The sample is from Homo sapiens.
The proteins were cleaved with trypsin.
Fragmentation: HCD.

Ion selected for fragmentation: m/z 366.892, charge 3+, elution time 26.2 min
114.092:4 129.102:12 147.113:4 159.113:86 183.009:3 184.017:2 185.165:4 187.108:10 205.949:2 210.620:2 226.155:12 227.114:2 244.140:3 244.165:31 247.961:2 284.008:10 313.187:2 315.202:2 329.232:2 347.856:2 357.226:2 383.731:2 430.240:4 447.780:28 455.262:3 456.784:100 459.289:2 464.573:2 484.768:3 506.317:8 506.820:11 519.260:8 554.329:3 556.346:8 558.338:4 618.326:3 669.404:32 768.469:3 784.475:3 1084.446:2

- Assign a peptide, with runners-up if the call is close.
  SVSRLPSKPK - confident, 99%

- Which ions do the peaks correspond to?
  - 147.113: y1
- 244.165: y2
- 459.289: y4
- 556.346: y5
- 456.784: y8²⁺
- 506.317: y9²⁺
- 187.108: b2
- 430.240: b4
- 129.102: y1-H2O
- 226.155: y2-H2O
- 447.780: y8-H2O²⁺
- 159.113: a2
- 244.140: SR internal
- 313.187: PSK internal
- 357.226: SRL internal

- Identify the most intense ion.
  The ion at m/z 456.784 is y8²⁺, corresponding to the last 8 residues (SRLPSKPK), charge 2+.

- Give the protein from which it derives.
  Mitotic checkpoint serine/threonine-protein kinase BUB1 (BUB1, O43683), residues 557 to 566.

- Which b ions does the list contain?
  b2 and b4.